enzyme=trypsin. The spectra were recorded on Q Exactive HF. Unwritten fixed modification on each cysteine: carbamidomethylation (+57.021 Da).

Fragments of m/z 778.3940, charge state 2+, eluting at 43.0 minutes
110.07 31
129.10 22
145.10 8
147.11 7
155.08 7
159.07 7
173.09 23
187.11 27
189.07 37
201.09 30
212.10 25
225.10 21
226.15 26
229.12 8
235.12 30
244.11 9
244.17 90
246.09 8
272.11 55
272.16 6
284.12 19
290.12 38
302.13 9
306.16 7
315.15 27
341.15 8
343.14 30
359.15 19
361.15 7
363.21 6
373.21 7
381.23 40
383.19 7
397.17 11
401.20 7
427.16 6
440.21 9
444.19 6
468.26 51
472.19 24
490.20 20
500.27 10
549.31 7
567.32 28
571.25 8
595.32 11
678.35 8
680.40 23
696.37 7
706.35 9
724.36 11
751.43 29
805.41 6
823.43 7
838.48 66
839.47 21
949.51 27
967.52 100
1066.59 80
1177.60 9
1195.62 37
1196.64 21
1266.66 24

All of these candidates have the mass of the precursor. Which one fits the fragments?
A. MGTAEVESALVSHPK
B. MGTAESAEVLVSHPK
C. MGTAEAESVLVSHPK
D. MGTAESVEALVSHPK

Pick A, MGTAEVESALVSHPK.

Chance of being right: 0.99
Ions assigned: y1 = 147.11, y2 = 244.17, y3 = 381.23, y4 = 468.26, y5 = 567.32, y6 = 680.40, y7 = 751.43, y8 = 838.48, y9 = 967.52, y10 = 1066.59, y11 = 1195.62, y12 = 1266.66, b2 = 189.07, b3 = 290.12, b4 = 361.15, b5 = 490.20, y1-H2O = 129.10, y2-H2O = 226.15, y3-H2O = 363.21, y5-H2O = 549.31, y9-H2O = 949.51, y11-H2O = 1177.60, b3-H2O = 272.11, b4-H2O = 343.14, b5-H2O = 472.19, b6-H2O = 571.25, int. TA-CO = 145.10, int. TA-H2O = 155.08, int. GT = 159.07, int. TA = 173.09, int. VS = 187.11, int. AE = 201.09, int. SH = 225.10, int. EV = 229.12, int. HP = 235.12, int. SAL = 272.16, int. TAE-H2O = 284.12, int. TAE = 302.13, int. GTAE = 359.15, int. TAEV = 401.20, immonium H = 110.07